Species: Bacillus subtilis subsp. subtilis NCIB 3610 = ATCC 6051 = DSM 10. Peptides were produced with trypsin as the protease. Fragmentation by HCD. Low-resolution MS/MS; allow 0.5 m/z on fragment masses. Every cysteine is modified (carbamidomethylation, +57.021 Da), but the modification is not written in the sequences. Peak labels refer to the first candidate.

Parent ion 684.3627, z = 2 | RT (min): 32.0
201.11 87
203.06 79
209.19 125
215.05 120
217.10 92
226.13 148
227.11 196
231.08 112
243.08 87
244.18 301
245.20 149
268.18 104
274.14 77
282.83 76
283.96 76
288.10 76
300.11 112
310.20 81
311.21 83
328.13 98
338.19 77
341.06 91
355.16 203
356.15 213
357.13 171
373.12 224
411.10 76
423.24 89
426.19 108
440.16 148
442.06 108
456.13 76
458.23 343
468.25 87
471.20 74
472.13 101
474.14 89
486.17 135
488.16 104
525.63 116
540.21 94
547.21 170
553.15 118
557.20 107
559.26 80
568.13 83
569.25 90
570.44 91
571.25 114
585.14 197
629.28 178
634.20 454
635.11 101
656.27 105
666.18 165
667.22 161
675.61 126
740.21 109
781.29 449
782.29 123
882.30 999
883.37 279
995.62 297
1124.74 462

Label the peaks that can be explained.
226.13 = b2-H2O, 227.11 = b2-NH3, 244.18 = b2, 288.10 = y2, 355.16 = b3-H2O, 356.15 = b3-NH3, 373.12 = b3, 411.10 = b7^2+, 458.23 = a4, 468.25 = b4-H2O, 486.17 = b4, 547.21 = y5, 559.26 = a5, 569.25 = b5-H2O, 634.20 = y6, 635.11 = y6 isotope, 675.61 = precursor-H2O^2+, 781.29 = y7, 782.29 = y7 isotope, 882.30 = y8, 883.37 = y8 isotope, 995.62 = y9, 1124.74 = y10

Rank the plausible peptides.
KDEITFSSATIR - 99%

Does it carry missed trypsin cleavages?
The enzyme failed to cut after K1, giving a count of 1.